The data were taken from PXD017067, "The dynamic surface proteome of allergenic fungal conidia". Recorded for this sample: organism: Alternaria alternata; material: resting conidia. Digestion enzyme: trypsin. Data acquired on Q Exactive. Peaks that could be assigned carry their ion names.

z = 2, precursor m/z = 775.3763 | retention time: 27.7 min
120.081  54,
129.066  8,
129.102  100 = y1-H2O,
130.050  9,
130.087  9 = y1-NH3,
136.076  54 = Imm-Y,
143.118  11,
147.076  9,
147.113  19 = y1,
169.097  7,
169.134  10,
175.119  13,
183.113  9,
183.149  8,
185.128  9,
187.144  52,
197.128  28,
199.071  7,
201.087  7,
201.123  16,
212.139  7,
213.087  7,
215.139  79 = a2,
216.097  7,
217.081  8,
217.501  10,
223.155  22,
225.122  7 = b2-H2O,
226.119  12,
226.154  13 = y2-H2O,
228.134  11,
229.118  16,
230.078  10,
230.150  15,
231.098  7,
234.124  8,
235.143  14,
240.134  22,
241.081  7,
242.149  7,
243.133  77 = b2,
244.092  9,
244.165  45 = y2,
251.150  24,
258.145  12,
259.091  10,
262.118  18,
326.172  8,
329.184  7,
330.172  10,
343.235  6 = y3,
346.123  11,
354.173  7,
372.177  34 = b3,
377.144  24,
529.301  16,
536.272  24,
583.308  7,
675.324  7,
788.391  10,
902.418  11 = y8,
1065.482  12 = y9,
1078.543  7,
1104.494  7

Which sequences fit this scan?
LEELYNSQDDVPK
Confidence: 0.99